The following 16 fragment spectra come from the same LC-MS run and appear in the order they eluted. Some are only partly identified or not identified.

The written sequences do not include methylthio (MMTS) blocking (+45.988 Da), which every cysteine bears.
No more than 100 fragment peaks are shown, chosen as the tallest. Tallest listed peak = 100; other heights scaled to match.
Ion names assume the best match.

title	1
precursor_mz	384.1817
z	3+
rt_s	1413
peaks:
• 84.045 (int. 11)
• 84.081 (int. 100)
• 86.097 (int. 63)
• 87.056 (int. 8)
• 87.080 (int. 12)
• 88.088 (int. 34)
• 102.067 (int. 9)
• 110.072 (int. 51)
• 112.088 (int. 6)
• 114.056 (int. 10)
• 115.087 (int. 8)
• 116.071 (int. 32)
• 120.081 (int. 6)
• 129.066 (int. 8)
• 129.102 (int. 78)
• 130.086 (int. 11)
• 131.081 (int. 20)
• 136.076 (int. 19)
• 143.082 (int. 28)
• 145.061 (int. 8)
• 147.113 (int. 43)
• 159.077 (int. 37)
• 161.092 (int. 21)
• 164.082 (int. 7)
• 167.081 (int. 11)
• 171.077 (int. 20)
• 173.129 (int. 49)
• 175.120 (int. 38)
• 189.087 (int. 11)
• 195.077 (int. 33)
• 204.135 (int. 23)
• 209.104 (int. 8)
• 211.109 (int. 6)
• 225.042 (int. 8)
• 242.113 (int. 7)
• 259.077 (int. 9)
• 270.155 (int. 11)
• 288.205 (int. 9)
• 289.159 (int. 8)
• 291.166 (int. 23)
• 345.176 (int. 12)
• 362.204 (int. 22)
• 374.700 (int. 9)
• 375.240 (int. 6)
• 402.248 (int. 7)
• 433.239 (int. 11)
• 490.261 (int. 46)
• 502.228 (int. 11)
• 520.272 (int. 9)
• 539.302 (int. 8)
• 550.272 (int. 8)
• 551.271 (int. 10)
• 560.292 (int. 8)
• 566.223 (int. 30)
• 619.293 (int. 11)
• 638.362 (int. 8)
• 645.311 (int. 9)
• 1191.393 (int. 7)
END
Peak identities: -
Peptide call: not identified

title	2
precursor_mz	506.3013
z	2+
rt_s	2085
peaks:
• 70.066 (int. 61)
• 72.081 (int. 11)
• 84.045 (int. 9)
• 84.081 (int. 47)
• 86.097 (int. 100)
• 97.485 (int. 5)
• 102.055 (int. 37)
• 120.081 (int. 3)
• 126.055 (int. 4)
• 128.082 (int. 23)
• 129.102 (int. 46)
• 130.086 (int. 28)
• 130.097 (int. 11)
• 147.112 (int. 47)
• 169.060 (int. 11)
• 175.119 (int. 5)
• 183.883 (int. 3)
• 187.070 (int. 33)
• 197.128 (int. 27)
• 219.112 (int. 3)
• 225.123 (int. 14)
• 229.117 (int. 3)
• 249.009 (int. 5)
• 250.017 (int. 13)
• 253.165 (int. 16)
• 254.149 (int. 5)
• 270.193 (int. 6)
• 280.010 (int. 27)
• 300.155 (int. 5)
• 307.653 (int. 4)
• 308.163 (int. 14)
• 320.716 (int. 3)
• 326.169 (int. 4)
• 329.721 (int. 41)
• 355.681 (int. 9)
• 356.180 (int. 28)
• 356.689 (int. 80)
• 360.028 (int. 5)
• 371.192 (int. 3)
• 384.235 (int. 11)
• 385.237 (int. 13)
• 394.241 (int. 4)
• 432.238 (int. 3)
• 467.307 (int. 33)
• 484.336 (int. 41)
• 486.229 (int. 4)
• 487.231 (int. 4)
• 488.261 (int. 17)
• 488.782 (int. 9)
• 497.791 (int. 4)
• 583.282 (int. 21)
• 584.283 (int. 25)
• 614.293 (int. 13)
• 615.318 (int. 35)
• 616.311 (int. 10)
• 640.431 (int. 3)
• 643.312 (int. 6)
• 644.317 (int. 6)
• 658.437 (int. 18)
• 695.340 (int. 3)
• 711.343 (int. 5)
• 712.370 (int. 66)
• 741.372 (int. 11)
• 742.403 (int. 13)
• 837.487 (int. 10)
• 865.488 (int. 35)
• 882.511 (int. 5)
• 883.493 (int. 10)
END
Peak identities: -
Peptide call: none found

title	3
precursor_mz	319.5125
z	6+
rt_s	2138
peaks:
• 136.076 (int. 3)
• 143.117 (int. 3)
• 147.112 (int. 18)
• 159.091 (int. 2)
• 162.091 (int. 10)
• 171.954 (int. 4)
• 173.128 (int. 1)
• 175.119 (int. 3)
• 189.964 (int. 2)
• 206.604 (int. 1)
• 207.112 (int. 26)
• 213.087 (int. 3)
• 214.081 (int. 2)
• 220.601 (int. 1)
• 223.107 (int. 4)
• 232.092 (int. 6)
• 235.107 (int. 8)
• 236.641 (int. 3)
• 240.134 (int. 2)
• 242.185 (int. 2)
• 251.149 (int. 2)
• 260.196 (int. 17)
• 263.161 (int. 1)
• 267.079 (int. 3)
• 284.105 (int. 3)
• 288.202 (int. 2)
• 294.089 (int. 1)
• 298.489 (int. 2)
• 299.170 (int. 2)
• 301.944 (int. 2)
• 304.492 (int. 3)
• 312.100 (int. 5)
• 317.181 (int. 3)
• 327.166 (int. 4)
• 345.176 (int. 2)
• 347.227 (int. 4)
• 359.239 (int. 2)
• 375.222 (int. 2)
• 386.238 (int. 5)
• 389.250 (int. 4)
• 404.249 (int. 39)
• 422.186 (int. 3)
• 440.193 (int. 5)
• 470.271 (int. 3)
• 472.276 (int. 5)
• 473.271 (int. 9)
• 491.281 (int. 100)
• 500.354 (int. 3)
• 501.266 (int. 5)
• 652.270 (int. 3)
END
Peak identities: -
Peptide call: unassigned

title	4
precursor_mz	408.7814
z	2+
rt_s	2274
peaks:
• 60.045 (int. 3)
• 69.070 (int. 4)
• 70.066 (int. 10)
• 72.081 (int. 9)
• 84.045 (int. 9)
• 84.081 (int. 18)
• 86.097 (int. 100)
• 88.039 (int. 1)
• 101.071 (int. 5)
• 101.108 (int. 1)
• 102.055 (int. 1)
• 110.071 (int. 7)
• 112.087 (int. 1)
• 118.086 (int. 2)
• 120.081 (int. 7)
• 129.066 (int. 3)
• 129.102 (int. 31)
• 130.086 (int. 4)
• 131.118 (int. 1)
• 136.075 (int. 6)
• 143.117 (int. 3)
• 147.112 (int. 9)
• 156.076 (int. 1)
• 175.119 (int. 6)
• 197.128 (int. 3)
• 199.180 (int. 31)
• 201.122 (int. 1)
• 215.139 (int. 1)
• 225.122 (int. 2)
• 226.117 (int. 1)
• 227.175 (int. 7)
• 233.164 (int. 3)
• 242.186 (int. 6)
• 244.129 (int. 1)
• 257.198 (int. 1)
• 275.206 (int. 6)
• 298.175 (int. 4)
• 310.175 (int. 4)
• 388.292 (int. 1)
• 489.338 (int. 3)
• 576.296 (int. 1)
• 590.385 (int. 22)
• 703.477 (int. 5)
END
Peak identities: 147.112 (y1); 275.206 (y2); 388.292 (y3); 489.338 (y4); 590.385 (y5); 227.175 (b2); 129.102 (y1-H2O); 130.086 (y1-NH3); 257.198 (y2-H2O); 199.180 (a2); 197.128 (internal IT-H2O); 215.139 (internal IT); 242.186 (internal LK); 84.081 (K-NH3 immonium); 86.097 (L/I immonium); 101.108 (K immonium)
Peptide call: IITTLKK
Match confidence: medium, 75%
Runners-up: ILTTLKK (very low, 25%)
I/L variants: identical fragment masses.

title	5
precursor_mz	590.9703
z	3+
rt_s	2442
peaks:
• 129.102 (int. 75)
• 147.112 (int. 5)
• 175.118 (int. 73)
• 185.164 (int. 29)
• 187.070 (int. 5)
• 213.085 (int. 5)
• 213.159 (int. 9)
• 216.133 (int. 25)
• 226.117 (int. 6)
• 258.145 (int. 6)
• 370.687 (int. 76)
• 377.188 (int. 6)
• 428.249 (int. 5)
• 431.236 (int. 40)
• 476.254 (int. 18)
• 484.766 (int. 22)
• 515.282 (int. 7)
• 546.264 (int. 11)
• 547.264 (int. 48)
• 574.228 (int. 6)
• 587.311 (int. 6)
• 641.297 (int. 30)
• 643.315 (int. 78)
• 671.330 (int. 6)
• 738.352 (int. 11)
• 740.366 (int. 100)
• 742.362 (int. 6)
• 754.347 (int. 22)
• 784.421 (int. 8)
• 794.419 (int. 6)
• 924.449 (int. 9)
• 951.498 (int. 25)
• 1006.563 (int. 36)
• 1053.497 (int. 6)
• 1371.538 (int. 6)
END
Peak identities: -
Peptide call: no confident match

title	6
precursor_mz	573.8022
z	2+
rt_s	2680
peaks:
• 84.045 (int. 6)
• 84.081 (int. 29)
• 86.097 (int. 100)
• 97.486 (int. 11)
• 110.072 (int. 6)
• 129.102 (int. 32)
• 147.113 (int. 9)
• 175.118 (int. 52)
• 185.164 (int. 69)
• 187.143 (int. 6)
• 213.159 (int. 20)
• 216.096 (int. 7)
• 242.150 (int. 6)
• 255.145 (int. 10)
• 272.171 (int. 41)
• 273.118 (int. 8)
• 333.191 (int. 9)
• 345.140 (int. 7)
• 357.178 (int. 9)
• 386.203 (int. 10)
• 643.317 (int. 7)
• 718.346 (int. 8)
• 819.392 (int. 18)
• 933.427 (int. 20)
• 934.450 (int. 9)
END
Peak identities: -
Peptide call: not identified

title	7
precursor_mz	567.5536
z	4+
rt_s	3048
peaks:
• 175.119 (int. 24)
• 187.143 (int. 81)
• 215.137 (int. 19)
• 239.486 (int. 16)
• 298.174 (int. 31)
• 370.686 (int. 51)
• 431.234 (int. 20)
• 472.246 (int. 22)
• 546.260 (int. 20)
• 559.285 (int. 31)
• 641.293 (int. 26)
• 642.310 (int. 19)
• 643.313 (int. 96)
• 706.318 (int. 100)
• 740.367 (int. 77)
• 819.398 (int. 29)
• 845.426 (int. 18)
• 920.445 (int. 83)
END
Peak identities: -
Peptide call: not identified

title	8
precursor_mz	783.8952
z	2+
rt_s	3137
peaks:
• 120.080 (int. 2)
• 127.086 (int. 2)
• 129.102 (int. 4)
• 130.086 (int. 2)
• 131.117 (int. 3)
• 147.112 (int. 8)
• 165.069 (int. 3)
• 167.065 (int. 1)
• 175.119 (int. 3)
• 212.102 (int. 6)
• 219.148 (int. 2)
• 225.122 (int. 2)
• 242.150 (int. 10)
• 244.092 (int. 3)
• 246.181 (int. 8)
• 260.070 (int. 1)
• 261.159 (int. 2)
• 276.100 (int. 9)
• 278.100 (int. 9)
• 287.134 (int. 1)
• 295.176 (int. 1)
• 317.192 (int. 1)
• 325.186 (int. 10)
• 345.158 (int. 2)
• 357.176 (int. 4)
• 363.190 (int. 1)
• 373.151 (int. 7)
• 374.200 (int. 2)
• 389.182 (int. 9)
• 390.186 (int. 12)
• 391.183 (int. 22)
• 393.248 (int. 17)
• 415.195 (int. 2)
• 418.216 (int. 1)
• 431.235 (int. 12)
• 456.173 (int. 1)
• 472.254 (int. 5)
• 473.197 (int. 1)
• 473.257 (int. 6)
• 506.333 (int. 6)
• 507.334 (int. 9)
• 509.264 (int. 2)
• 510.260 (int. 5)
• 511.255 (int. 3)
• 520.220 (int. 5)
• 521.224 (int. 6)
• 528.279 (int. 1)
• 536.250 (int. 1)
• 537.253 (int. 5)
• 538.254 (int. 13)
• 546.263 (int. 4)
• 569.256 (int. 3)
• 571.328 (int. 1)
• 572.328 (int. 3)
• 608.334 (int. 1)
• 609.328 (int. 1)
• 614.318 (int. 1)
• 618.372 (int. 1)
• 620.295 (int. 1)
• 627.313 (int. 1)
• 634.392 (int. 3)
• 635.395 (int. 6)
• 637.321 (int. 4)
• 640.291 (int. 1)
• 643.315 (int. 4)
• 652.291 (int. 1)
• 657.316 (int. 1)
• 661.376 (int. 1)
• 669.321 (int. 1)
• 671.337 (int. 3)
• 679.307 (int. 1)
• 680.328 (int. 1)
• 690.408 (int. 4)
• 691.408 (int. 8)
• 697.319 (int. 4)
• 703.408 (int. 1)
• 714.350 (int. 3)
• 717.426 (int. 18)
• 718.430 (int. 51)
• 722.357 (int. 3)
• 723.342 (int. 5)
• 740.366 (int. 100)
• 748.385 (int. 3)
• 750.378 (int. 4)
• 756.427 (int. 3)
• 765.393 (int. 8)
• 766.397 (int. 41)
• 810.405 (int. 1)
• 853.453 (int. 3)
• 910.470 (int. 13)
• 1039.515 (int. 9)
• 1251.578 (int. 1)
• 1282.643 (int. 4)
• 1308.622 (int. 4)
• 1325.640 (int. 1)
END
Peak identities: -
Peptide call: no confident match

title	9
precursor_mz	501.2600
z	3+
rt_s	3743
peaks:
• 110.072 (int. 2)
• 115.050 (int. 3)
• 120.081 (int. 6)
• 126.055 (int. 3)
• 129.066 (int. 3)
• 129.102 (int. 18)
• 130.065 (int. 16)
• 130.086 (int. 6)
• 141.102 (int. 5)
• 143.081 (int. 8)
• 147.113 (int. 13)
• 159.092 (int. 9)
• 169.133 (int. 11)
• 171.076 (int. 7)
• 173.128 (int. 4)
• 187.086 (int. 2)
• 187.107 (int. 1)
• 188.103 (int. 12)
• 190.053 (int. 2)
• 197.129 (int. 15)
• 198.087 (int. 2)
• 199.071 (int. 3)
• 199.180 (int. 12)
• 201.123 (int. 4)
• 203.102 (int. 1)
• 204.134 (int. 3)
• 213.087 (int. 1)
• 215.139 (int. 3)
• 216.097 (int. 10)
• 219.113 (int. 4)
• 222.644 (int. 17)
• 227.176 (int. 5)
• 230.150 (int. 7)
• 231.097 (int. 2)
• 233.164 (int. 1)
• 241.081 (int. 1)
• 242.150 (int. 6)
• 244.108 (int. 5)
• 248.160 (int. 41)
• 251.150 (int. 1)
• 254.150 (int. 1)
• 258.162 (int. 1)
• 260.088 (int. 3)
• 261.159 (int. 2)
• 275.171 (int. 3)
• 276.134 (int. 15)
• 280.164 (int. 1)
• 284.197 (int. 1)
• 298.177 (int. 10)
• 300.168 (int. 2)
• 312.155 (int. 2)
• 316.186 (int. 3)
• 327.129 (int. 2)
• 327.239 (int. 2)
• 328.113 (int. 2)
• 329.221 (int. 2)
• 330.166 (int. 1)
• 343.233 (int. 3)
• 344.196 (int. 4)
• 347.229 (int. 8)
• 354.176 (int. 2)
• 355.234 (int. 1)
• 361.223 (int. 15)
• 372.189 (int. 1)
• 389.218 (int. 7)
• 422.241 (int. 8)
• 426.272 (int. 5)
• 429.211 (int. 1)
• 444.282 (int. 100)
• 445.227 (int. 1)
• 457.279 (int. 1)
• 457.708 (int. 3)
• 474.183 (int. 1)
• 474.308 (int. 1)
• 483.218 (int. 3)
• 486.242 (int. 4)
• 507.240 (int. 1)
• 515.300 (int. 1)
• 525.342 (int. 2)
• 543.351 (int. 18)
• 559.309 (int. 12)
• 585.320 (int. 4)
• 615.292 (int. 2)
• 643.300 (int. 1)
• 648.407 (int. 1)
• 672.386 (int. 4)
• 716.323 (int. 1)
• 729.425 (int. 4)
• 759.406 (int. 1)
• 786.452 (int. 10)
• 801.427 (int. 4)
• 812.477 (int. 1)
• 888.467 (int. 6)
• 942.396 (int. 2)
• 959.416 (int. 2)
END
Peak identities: -
Peptide call: no peptide assigned

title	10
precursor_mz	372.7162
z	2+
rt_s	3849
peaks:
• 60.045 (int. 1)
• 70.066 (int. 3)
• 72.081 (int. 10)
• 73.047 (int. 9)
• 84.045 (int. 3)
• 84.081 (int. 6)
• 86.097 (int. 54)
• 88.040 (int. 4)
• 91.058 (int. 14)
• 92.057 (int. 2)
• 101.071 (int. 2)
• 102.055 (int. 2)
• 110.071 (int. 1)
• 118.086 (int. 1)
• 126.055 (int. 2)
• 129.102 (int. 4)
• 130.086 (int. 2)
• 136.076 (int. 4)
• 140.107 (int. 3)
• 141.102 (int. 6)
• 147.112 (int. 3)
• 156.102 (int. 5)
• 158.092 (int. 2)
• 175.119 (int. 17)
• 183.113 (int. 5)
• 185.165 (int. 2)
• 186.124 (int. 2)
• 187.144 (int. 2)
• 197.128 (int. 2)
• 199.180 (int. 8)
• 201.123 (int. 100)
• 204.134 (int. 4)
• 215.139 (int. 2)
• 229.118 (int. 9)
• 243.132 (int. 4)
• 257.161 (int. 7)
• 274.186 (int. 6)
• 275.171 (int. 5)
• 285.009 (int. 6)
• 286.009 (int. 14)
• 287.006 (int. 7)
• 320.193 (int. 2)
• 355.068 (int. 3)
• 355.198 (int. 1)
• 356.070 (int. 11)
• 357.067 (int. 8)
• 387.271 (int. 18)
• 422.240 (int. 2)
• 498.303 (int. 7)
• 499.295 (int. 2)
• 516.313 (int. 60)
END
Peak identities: -
Peptide call: no confident match

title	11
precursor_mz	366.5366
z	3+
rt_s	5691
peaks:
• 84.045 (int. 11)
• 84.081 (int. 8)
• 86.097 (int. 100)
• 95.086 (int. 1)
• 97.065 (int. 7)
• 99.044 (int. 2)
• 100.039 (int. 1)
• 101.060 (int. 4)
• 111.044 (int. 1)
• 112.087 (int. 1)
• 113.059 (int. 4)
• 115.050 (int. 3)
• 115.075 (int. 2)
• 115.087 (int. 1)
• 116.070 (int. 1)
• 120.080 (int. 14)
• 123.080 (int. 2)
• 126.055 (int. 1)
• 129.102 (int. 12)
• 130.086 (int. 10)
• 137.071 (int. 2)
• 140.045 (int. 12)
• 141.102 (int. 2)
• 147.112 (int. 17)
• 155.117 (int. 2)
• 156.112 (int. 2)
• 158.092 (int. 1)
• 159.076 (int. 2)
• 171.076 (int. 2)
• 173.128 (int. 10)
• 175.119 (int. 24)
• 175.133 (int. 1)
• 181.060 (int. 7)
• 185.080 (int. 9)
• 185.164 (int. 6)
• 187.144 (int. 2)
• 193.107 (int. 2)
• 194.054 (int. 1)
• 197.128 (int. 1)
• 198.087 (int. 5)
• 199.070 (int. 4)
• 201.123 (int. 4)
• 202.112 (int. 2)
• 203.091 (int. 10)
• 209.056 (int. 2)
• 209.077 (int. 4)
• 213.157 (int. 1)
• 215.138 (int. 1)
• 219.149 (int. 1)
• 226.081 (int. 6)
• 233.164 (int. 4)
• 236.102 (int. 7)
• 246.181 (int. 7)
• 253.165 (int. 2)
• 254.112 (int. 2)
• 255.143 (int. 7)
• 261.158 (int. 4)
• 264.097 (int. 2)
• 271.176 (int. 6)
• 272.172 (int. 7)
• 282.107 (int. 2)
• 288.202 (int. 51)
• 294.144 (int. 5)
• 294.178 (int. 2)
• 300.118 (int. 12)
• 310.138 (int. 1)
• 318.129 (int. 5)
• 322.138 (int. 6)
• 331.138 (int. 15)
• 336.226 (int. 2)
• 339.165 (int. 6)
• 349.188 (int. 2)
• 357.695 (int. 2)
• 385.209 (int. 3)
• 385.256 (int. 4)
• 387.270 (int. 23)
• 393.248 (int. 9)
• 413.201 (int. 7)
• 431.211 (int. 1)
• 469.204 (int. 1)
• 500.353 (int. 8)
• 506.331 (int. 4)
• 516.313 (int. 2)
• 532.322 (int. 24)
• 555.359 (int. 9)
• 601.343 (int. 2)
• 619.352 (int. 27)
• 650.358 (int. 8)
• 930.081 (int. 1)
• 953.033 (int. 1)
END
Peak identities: 175.119 (y1); 288.202 (y2); 500.353 (y4); 469.204 (b4); 158.092 (y1-NH3); 271.176 (y2-NH3); 84.045 (a1); 86.097 (L/I immonium); 112.087 (R-NH3 immonium)
Peptide call: [Gln->pyro-Glu]-QQTQEVLLR
Match confidence: very low, 25%

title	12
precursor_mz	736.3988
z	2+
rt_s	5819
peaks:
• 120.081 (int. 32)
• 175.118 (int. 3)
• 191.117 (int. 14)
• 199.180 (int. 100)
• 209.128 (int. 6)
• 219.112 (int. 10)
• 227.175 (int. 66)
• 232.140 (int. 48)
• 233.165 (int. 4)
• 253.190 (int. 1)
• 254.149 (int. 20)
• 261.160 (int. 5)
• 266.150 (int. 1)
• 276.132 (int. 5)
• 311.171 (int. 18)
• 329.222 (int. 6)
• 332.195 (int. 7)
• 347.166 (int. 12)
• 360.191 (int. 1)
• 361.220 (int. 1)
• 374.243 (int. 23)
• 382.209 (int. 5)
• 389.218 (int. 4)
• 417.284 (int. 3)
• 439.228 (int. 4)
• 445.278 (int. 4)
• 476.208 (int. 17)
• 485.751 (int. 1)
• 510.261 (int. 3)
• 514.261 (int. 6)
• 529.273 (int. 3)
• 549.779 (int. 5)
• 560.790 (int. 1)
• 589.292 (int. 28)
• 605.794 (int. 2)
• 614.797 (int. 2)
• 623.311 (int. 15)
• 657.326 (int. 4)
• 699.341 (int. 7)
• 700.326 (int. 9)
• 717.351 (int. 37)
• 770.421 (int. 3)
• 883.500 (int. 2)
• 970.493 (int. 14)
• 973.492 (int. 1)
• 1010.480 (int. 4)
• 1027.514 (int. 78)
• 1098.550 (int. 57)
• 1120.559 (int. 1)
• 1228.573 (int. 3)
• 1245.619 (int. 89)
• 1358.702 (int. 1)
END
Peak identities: -
Peptide call: unassigned

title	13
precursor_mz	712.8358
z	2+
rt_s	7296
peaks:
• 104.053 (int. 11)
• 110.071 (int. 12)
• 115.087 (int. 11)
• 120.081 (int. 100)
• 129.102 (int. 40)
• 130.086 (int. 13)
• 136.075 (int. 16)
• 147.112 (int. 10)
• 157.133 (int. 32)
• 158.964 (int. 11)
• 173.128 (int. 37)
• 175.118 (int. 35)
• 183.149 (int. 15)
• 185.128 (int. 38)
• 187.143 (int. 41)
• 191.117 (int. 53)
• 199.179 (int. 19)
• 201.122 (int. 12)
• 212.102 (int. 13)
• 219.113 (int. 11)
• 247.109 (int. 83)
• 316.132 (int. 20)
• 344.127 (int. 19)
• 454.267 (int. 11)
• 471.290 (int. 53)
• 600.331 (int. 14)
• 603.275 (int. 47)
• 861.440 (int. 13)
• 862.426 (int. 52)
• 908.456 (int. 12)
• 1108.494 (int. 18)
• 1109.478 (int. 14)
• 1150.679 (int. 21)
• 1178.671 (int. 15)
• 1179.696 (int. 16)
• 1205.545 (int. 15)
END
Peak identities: -
Peptide call: not identified

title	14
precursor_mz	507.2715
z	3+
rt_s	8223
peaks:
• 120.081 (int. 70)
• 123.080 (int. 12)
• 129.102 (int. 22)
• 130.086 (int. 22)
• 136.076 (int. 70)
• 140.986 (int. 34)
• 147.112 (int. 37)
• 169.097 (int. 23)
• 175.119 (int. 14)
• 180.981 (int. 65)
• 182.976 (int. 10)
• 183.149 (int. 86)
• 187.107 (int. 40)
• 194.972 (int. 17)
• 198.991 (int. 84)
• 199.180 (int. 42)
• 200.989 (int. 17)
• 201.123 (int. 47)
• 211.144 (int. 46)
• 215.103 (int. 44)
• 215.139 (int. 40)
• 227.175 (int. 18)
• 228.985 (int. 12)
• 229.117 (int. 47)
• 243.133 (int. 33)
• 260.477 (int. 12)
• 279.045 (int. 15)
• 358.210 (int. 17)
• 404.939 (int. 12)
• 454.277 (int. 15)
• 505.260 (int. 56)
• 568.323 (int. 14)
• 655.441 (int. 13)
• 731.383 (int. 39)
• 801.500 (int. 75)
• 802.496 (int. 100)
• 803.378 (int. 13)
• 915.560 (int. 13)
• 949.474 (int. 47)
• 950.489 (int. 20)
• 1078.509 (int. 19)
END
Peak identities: -
Peptide call: no peptide assigned

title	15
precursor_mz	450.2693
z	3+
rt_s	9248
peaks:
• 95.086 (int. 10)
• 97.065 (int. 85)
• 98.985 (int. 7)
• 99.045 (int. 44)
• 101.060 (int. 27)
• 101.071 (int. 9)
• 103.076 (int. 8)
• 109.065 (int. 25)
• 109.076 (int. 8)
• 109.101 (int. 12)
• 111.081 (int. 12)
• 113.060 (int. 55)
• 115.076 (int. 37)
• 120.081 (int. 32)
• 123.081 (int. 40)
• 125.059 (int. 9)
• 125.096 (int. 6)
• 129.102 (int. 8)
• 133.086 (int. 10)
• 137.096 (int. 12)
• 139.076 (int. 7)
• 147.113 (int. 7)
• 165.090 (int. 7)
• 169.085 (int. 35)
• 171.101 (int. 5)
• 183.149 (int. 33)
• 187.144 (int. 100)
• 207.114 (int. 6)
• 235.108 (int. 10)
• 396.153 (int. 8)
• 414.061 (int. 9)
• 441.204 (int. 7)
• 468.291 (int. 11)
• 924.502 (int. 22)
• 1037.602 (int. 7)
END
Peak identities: -
Peptide call: unassigned

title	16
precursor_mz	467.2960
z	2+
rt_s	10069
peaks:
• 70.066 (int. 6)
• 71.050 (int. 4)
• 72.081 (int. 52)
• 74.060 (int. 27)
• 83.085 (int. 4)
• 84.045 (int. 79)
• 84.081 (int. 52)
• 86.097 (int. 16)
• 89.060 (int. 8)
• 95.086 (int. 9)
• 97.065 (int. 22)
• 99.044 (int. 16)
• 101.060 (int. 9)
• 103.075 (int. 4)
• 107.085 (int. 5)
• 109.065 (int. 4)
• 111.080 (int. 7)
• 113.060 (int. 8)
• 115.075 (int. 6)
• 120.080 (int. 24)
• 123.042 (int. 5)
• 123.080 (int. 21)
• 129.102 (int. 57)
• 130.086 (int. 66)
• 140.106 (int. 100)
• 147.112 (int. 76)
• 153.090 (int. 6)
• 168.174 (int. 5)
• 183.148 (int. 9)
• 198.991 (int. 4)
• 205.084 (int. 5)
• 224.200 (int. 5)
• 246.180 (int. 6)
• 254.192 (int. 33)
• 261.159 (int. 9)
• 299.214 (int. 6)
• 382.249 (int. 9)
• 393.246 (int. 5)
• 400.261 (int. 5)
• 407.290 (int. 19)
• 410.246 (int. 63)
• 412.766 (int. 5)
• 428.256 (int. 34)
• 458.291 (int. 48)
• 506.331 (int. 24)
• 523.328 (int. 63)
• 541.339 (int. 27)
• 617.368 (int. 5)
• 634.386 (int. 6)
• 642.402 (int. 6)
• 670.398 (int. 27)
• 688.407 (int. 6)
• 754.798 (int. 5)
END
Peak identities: 147.112 (y1); 246.180 (y2); 393.246 (y3); 541.339 (b5); 688.407 (b6); 129.102 (y1-H2O); 130.086 (y1-NH3); 523.328 (b5-H2O); 670.398 (b6-H2O); 299.214 (a3); 458.291 (parent-H2O^2); 72.081 (V immonium); 74.060 (T immonium); 84.081 (K-NH3 immonium); 86.097 (L/I immonium); 120.080 (F immonium)
Peptide call: RGLLTFVK
Match confidence: very low, 35%

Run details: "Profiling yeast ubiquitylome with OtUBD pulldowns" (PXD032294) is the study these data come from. Derived from Saccharomyces cerevisiae. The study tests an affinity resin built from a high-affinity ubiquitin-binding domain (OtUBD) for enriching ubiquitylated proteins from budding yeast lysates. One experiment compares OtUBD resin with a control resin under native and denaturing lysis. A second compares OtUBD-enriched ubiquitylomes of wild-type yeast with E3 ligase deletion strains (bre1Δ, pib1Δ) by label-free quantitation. The sample: material: whole cell lysate, affinity pulldown eluate; medium: YPD; time: mid-exponential phase. Peptides were generated by digestion with trypsin. MS/MS acquired on Q Exactive.